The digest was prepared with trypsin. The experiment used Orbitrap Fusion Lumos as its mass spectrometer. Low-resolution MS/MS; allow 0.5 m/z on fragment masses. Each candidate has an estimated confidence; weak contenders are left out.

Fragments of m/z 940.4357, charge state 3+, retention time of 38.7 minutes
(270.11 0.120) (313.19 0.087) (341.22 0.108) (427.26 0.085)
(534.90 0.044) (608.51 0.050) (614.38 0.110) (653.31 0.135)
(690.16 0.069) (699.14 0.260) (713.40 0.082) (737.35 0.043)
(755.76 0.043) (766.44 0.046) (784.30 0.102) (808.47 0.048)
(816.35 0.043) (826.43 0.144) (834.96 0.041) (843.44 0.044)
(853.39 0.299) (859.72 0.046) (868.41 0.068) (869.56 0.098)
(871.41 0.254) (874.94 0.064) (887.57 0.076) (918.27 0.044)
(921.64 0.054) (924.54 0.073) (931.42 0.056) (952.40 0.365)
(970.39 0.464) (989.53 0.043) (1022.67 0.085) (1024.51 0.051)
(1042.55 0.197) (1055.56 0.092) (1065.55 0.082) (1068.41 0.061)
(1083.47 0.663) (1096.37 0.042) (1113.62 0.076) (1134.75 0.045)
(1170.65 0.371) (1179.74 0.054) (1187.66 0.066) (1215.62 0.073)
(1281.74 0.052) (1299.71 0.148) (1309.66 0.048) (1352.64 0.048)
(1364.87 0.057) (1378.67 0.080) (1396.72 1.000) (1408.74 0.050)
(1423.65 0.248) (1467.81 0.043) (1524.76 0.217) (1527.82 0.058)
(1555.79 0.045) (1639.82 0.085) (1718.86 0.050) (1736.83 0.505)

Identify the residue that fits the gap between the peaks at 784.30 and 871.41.
The residue matching the gap of 87.11 is serine (S), residue mass 87.03.

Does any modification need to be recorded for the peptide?
Nope.

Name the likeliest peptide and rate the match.
HGVDEDMSVIPDGAPEGATDLVREFY, probability 99%

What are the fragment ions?
  270.11 b5++
  427.26 b8-H2O++
  614.38 y4
  653.31 b6
  699.14 y12++
  713.40 y5
  784.30 b7
  808.47 y6-H2O
  816.35 b16-H2O++
  826.43 y6
  843.44 a8
  853.39 b8-H2O
  871.41 b8
  924.54 y7-NH3
  952.40 b9-H2O
  970.39 b9
  1024.51 y8-H2O
  1042.55 y8
  1055.56 a10
  1065.55 b10-H2O
  1083.47 b10
  1113.62 y9
  1170.65 y10
  1281.74 y11-H2O
  1299.71 y11
  1352.64 b13
  1378.67 y12-H2O
  1396.72 y12
  1423.65 b14
  1467.81 y13
  1524.76 y14
  1639.82 y15
  1718.86 y16-H2O
  1736.83 y16

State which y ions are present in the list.
y4, y5, y6, y8, y9, y10, y11, y12, y13, y14, y15 and y16.